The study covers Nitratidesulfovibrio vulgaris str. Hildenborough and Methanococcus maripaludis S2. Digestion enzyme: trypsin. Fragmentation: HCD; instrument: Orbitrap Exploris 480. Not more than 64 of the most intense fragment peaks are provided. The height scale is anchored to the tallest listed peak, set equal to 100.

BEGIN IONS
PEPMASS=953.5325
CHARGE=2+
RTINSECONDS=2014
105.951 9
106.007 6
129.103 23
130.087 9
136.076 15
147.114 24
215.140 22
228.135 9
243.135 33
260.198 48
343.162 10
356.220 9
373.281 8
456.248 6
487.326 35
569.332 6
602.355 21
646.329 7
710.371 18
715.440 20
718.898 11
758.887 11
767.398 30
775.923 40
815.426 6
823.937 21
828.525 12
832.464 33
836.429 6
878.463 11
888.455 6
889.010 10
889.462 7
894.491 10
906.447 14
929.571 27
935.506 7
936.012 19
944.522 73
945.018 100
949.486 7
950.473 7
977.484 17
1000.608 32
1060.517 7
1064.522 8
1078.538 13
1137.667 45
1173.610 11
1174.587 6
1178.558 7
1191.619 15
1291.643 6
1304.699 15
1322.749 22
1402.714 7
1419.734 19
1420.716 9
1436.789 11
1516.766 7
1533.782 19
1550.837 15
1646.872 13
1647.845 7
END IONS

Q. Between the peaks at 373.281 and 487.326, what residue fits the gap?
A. The difference is 114.045, which corresponds to asparagine (N), residue mass 114.043.

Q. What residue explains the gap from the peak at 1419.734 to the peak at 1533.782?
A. Between the peaks lies a gap of 114.048, matching asparagine (N), for which the residue mass is 114.043.

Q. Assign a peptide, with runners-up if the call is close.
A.
- ELINNGQHATLLDNILK | 0.99

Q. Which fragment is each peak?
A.
* 129.103 = y1-18
* 130.087 = y1-17
* 147.114 = y1
* 215.140 = a2
* 228.135 = int. IN
* 243.135 = b2
* 260.198 = y2
* 343.162 = int. LDN
* 356.220 = b3
* 373.281 = y3
* 456.248 = int. LLDN
* 487.326 = y4
* 569.332 = y10^2
* 602.355 = y5
* 710.371 = b13^2
* 715.440 = y6
* 718.898 = y13^2
* 758.887 = b14-17^2
* 767.398 = b14^2
* 775.923 = y14^2
* 815.426 = b15-17^2
* 823.937 = b15^2
* 828.525 = y7
* 832.464 = y15^2
* 889.010 = y16^2
* 906.447 = b8
* 929.571 = y8
* 944.522 = parent-18^2
* 945.018 = parent-17^2
* 949.486 = a9
* 977.484 = b9
* 1000.608 = y9
* 1060.517 = b10-18
* 1078.538 = b10
* 1137.667 = y10
* 1173.610 = b11-18
* 1174.587 = b11-17
* 1191.619 = b11
* 1304.699 = b12
* 1322.749 = y12
* 1402.714 = b13-17
* 1419.734 = b13
* 1436.789 = y13
* 1533.782 = b14
* 1550.837 = y14
* 1646.872 = b15

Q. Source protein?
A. Phosphate acetyltransferase (pta, Q726S7, Nitratidesulfovibrio vulgaris), residues 79 to 95.

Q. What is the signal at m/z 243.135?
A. mz=243.135; ion=b2; description=the first 2 residues (EL), charge 1+